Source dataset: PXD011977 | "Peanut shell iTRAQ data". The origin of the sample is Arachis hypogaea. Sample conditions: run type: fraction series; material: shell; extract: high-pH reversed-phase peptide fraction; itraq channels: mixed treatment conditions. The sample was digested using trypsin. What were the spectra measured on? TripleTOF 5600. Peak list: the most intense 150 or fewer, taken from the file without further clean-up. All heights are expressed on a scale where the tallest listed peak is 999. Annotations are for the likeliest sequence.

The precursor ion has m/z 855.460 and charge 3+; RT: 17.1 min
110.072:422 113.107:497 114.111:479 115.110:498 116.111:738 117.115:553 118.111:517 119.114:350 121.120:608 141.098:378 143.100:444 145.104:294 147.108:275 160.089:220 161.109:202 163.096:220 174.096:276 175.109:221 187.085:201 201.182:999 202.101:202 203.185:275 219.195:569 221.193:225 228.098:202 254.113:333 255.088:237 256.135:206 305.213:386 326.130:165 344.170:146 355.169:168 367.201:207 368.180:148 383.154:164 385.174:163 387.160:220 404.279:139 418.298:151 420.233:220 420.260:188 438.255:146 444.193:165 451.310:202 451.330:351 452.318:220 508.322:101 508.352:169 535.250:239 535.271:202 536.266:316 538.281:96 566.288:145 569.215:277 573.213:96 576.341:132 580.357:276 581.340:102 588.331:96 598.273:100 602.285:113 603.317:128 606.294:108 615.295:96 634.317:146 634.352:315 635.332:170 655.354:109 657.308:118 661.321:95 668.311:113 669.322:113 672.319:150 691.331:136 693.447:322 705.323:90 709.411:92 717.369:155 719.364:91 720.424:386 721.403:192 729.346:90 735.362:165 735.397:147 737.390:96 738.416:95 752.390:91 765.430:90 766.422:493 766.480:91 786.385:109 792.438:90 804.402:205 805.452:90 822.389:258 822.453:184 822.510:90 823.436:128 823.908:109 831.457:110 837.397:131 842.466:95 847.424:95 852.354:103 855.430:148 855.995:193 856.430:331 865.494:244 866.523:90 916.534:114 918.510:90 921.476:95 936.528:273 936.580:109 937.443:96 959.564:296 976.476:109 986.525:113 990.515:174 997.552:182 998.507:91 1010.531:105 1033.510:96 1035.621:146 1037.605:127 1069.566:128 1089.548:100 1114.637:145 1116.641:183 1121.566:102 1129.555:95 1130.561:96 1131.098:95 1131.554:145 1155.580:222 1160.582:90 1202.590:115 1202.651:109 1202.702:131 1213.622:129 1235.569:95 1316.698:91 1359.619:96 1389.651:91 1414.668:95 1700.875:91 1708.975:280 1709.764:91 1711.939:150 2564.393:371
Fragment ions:
451.310  y1
580.357  y2
693.447  y3
959.564  y5
1202.651  y8
420.233  b1
535.271  b2
735.397  b4
990.515  b7
805.452  y4-NH3
717.369  b4-H2O
804.402  b5-H2O
1130.561  b9-H2O
110.072  imm(H)
305.213  tag ion
113.107  reporter ion
114.111  reporter ion
115.110  reporter ion
116.111  reporter ion
117.115  reporter ion
118.111  reporter ion
119.114  reporter ion
121.120  reporter ion
Peptide call: (itraq8)-DDVTSPAGTTISGVHELEK(itraq8), probability 0.90
PTMs: an iTRAQ 8-plex tag on the N-terminus and an iTRAQ 8-plex tag on K19
Calculated mass: 2563.3591 Da
Cleavages seen: 9 of 18
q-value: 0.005
Protein: Pyrroline-5-carboxylate reductase (Ahy_A06g026881, A0A445CM34)
Measured neutral mass: 2563.358 Da